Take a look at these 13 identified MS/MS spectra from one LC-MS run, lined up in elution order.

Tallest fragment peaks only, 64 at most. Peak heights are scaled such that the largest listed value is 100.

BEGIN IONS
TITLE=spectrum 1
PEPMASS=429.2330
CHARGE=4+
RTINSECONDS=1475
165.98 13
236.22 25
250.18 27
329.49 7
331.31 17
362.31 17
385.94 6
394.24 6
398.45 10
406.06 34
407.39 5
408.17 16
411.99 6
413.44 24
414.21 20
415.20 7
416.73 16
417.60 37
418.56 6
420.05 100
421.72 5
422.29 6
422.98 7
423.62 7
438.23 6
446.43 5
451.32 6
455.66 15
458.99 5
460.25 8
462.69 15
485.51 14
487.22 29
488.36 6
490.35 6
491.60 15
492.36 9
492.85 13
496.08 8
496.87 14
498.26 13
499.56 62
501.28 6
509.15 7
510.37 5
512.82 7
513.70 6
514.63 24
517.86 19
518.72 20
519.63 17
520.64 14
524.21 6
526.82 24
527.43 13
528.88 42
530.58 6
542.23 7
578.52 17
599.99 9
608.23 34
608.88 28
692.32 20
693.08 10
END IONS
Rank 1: [+304.2071]-GHYQEHVIDRR
Assignment confidence: firm
Elemental formula: C68[13C]7H117N23[15N]2O21
Intensity explained: 31%
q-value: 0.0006
Fragment annotation:
250.18	b_2++
331.31	y_2+
362.31	b_1+
398.45	y_6++
406.06	y_9+++
446.43	y_3+
460.25	b_5++
499.56	b_2+
526.82	y_8++
528.88	b_6++
578.52	b_7++
608.23	y_9++
692.32	b_9++

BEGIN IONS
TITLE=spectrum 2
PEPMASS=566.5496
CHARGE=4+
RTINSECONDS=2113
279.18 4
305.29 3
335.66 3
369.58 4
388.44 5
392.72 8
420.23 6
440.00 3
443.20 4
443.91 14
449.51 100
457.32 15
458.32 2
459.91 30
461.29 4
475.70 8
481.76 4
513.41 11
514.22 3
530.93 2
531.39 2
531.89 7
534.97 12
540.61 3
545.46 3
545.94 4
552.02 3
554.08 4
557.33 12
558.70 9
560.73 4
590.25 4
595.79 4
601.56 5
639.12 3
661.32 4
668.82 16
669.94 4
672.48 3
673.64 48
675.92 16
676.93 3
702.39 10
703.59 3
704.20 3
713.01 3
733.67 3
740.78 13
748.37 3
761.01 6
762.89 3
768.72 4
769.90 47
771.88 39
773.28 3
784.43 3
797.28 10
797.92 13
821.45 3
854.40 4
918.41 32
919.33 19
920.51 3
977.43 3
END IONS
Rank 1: [+304.2071]-DHLNEK[+304.2071]PC[+57.0215]AEAGSAR
Assignment confidence: firm
Elemental formula: C82[13C]14H157N25[15N]4O31S
Intensity explained: 38%
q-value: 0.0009
Fragment annotation:
420.23	b_1+
443.20	y_5-H2O+
457.32	b_5++
459.91	y_9++
461.29	y_5+
534.97	b_8+++
557.33	b_2+
558.70	b_9+++
590.25	y_6+
661.32	y_7+
673.64	b_6++ or b_13+++
675.92	y_10++
740.78	y_11++
784.43	b_4+
797.28	y_12++
821.45	y_8+
918.41	y_9+
919.33	y_9+ 13C

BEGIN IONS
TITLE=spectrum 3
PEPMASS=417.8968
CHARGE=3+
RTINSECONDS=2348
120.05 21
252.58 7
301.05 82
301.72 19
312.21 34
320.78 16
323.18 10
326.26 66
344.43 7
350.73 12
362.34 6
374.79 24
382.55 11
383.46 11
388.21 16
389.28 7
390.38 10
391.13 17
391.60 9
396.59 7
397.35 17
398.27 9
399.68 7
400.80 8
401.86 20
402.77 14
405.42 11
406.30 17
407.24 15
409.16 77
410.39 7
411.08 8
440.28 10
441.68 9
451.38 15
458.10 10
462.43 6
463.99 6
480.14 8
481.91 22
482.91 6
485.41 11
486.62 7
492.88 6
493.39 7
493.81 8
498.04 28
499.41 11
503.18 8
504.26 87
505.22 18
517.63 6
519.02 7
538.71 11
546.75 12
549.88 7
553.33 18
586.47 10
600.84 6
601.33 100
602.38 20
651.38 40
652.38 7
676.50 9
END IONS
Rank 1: [+304.2071]-QAFPNTNR
Assignment confidence: good
Elemental formula: C48[13C]7H87N15[15N]2O16
Intensity explained: 40%
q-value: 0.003
Fragment annotation:
120.05	imm(F)
301.05	y_5++
326.26	b_3++
374.79	y_6++ or b_4++
390.38	y_3+
504.26	y_4+ or b_2+
601.33	y_5+
602.38	y_5+ 13C
651.38	b_3+
652.38	b_3+ 13C

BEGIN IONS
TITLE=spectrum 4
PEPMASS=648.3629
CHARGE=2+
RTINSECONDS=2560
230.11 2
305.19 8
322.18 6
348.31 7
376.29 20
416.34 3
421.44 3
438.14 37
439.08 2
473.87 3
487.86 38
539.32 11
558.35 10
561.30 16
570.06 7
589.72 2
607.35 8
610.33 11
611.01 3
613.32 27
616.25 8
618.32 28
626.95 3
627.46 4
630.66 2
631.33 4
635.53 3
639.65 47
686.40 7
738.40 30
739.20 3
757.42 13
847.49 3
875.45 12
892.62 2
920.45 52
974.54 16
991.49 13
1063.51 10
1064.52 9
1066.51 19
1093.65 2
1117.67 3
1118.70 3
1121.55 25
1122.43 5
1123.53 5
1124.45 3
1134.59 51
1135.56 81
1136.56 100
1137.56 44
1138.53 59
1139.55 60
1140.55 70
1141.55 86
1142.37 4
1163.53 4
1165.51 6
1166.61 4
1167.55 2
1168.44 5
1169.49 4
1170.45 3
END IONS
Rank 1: [+304.2071]-AYAQHVFR
Assignment confidence: firm
Elemental formula: C54[13C]7H91N15[15N]2O14
Intensity explained: 33%
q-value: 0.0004
Fragment annotation:
305.19	y_2-NH3+
322.18	y_2+
348.31	a_1+
376.29	b_1+
438.14	b_5++
487.86	b_6++
539.32	b_2+
558.35	y_4+
561.30	b_7++
610.33	b_3+
639.65	precursor-H2O++
686.40	y_5+
738.40	b_4+
739.20	b_4+ 13C
757.42	y_6+
847.49	a_5+
875.45	b_5+
920.45	y_7+
974.54	b_6+
1093.65	a_7+
1121.55	b_7+
1122.43	b_7+ 13C

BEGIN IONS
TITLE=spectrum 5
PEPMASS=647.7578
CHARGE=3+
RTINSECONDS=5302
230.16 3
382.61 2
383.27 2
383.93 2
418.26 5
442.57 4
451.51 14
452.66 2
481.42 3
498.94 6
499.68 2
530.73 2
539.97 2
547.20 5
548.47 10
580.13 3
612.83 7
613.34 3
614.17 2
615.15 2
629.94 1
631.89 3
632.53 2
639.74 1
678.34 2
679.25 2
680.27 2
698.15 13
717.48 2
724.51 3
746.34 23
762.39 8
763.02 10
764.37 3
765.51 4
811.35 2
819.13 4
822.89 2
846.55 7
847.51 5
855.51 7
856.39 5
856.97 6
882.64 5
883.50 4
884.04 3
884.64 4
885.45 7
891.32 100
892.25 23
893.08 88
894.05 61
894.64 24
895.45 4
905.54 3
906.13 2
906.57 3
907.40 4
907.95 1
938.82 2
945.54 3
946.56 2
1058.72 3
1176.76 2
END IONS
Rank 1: [+304.2071]-IEGLEVLK[+304.2071]K[+304.2071]
Assignment confidence: firm
Elemental formula: C71[13C]21H160N14[15N]6O23
Intensity explained: 21%
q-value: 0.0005
Fragment annotation:
418.26	b_1+
442.57	y_2++
451.51	y_1+
452.66	y_1+ 13C
498.94	y_3++
547.20	b_2+
548.47	y_4++
612.83	y_5++
698.15	y_7++
717.48	b_4+
746.34	b_8++
762.39	y_8++
846.55	b_5+
945.54	b_6+
946.56	b_6+ 13C
1058.72	b_7+

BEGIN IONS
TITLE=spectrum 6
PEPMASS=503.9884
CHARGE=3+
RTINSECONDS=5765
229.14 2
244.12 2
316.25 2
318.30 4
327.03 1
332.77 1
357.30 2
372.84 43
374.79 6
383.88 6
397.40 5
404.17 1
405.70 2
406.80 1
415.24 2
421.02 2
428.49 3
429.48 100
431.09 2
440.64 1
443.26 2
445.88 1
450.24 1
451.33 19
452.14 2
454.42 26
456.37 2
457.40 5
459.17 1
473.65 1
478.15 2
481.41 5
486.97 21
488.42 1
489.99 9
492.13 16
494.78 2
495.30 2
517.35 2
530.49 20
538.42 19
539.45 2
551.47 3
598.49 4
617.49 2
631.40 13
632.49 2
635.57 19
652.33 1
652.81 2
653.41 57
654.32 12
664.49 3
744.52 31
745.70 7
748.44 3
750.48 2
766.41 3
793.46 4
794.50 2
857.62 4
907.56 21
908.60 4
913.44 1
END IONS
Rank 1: [+304.2071]-VINLIDSK[+304.2071]
Assignment confidence: firm
Elemental formula: C56[13C]14H122N12[15N]4O19
Intensity explained: 67%
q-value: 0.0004
Fragment annotation:
372.84	b_4++
374.79	y_4-H2O++
383.88	y_4++
429.48	b_5++
451.33	y_1+
452.14	y_1+ 13C
486.97	b_6++
530.49	b_7++
538.42	y_2+
539.45	y_2+ 13C
631.40	b_3+
632.49	b_3+ 13C
653.41	y_3+
654.32	y_3+ 13C
744.52	b_4+
745.70	b_4+ 13C
748.44	y_4-H2O+
766.41	y_4+
857.62	b_5+

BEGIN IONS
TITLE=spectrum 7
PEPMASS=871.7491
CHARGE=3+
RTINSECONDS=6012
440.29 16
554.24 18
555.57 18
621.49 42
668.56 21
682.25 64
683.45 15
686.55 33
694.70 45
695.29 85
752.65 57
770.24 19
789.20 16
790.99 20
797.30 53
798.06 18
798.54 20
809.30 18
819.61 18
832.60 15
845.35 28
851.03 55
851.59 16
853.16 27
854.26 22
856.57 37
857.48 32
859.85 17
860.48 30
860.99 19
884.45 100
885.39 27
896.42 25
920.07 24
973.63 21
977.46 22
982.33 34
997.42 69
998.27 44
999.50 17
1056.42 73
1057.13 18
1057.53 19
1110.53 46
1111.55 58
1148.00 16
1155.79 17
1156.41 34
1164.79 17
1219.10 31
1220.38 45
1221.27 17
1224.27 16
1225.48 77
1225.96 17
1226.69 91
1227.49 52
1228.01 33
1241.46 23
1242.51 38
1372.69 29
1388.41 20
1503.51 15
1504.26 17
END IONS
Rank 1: [+304.2071]-FTDTDLLDFGQC[+57.0215]VDQNHQR
Assignment confidence: firm
Elemental formula: C105[13C]7H170N30[15N]2O38S
Intensity explained: 49%
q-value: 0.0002
Fragment annotation:
440.29	y_3+
554.24	y_4+
621.49	y_10++
682.25	y_5+
683.45	y_5+ 13C
695.29	y_11++
752.65	y_12++
797.30	y_6+
809.30	y_13++
859.85	b_12++
884.45	b_5+
885.39	b_5+ 13C
896.42	y_7+
973.63	y_16++
997.42	b_6+
998.27	b_6+ 13C
1056.42	y_8+
1110.53	b_7+
1156.41	b_17++
1220.38	b_18++
1225.48	b_8+
1241.46	y_10+
1372.69	b_9+
1388.41	y_11+
1503.51	y_12+

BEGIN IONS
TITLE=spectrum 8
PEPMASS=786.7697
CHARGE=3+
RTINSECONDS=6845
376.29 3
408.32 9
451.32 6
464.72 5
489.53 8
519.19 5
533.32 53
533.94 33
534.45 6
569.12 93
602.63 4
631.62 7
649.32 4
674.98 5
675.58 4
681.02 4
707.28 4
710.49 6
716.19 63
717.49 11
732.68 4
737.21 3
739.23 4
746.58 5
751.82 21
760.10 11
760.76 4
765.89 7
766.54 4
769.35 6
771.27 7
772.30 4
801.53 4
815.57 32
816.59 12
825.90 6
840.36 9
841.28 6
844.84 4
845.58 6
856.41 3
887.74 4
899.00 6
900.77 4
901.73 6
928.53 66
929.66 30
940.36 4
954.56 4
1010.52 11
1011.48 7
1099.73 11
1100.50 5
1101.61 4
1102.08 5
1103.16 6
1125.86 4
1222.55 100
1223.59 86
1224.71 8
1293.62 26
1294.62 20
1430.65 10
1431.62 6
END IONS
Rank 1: [+304.2071]-ALLNVIHAPDAVTSLC[+57.0215]FGR
Assignment confidence: firm
Elemental formula: C99[13C]7H173N27[15N]2O29S
Intensity explained: 72%
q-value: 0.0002
Fragment annotation:
376.29	b_1+
408.32	b_5++
533.32	b_7++
569.12	b_8++
674.98	b_10++
710.49	b_11++
716.19	y_13++
739.23	y_6+
760.10	b_12++
815.57	b_5+
816.59	b_5+ 13C
840.36	y_7+
841.28	y_7+ 13C
928.53	b_6+
929.66	b_6+ 13C
1010.52	y_9+
1011.48	y_9+ 13C
1222.55	y_11+
1223.59	y_11+ 13C
1293.62	y_12+
1294.62	y_12+ 13C
1430.65	y_13+
1431.62	y_13+ 13C

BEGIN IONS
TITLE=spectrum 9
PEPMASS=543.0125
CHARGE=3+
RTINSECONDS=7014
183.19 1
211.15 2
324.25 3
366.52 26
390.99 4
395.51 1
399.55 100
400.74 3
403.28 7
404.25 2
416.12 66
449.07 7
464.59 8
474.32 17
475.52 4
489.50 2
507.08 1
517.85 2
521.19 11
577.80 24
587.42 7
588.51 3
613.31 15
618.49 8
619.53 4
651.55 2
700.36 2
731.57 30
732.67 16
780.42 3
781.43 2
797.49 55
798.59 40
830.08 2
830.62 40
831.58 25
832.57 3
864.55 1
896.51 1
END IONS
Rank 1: [+304.2071]-TLVLVPLLANNR
Assignment confidence: firm
Elemental formula: C68[13C]7H132N18[15N]2O19
Intensity explained: 86%
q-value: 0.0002
Fragment annotation:
366.52	b_4++
399.55	y_7++
403.28	y_3+
404.25	y_3+ 13C
416.12	b_5++
449.07	y_8++
464.59	b_6++
474.32	y_4+
521.19	b_7++
577.80	b_8++
587.42	y_5+
588.51	y_5+ 13C
613.31	b_9++
618.49	b_3+
619.53	b_3+ 13C
731.57	b_4+
732.67	b_4+ 13C
797.49	y_7+
830.62	b_5+
831.58	b_5+ 13C
896.51	y_8+

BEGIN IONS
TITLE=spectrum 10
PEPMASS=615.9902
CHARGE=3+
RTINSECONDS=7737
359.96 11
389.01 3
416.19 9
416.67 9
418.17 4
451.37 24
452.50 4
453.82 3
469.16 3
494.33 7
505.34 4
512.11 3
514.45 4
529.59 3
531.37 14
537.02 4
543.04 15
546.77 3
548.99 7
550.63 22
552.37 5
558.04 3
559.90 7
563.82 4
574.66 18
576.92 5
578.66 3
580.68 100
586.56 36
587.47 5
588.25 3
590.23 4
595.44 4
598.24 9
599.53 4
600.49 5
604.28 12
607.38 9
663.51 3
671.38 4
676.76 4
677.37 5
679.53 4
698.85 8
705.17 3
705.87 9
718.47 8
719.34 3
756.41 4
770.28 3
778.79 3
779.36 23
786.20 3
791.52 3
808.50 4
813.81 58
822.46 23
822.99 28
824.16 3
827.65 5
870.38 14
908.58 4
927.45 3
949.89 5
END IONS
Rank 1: [+304.2071]-LTQALDNYEGFSLA
Assignment confidence: good
Elemental formula: C77[13C]7H129N17[15N]2O27
Intensity explained: 12%
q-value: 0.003
Fragment annotation:
359.96	b_4++
418.17	b_1+
494.33	y_5+
718.47	b_4+
719.34	b_4+ 13C
779.36	b_11++
822.46	b_12++

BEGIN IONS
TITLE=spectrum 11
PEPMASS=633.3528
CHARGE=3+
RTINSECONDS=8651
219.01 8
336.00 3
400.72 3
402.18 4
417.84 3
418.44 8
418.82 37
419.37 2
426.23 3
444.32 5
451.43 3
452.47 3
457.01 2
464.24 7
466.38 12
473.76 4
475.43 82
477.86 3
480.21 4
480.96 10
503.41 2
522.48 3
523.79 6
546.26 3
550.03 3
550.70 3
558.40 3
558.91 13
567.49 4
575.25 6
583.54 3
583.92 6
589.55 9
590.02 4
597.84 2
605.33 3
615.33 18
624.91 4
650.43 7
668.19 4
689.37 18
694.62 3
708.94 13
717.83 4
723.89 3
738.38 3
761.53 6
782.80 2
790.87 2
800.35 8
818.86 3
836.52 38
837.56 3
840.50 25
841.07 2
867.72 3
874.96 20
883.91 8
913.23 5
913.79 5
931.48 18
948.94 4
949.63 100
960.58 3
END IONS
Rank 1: [+304.2071]-VLTAFLPDSSVSGTSL
Assignment confidence: good
Elemental formula: C79[13C]7H141N17[15N]2O28
Intensity explained: 63%
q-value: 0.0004
Fragment annotation:
219.01	y_2+
418.82	b_5++
464.24	y_5+
466.38	y_10-H2O++ or b_6-H2O++
475.43	b_6++ or y_10++
650.43	y_7+
689.37	b_4+
708.94	b_11-H2O++
836.52	b_5+
837.56	b_5+ 13C
840.50	b_14++
874.96	b_15-H2O++
931.48	b_6-H2O+ or y_10-H2O+
949.63	b_6+

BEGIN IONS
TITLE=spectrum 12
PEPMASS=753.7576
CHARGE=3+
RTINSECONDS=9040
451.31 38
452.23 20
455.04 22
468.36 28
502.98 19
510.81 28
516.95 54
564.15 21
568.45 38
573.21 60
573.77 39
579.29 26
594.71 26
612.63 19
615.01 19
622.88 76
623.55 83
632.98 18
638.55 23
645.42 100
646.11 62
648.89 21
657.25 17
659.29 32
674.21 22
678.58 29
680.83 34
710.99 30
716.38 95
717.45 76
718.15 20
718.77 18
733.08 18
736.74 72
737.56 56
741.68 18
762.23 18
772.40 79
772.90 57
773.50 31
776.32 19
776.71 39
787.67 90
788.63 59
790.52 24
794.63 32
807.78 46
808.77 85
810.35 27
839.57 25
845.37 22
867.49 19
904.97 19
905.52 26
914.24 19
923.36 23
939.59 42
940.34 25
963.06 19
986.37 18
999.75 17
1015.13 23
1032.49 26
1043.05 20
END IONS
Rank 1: [+304.2071]-SGPEDLELVDLAAPFLIR
Assignment confidence: good
Elemental formula: C97[13C]7H168N22[15N]2O31
Intensity explained: 25%
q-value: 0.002
Fragment annotation:
622.88	b_9++
645.42	y_5+
680.83	b_10++
716.38	y_6+
772.90	b_12++
787.67	y_7+
788.63	y_7+ 13C
790.52	b_5+
1032.49	b_7+
1043.05	b_17++

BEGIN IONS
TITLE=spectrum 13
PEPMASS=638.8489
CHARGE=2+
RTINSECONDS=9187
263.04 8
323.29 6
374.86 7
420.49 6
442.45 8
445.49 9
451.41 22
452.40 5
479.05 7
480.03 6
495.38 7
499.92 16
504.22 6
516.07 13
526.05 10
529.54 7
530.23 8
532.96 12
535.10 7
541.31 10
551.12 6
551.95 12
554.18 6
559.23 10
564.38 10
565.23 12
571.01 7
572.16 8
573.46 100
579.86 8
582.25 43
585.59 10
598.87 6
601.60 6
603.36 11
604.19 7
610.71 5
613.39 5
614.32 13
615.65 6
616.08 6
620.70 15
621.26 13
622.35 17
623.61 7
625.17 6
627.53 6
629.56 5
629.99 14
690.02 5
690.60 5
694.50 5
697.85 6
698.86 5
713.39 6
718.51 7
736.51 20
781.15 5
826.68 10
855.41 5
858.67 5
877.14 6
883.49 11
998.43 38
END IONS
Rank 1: [+304.2071]-NFGLFDFL
Assignment confidence: good
Elemental formula: C57[13C]7H90N10[15N]2O15
Intensity explained: 14%
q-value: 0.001
Fragment annotation:
541.31	y_4+
629.99	precursor-H2O++
718.51	b_4-H2O+
736.51	b_4+
883.49	b_5+
998.43	b_6+

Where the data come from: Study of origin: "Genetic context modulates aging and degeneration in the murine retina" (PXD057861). The biological source of the sample is Mus musculus. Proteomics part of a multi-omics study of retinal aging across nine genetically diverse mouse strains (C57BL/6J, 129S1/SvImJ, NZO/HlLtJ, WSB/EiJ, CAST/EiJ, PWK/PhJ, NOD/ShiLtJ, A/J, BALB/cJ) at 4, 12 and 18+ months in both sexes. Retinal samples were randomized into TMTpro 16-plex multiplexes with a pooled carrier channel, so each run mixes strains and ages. The sample: material: retina; mixed conditions: nine mouse strains at 4, 12 and 18 months, both sexes, plus pooled carrier channel. Peptides were produced with trypsin as the protease. Spectra were recorded on Orbitrap Eclipse using CID fragmentation. MS2 resolution: low (0.5 m/z tolerance).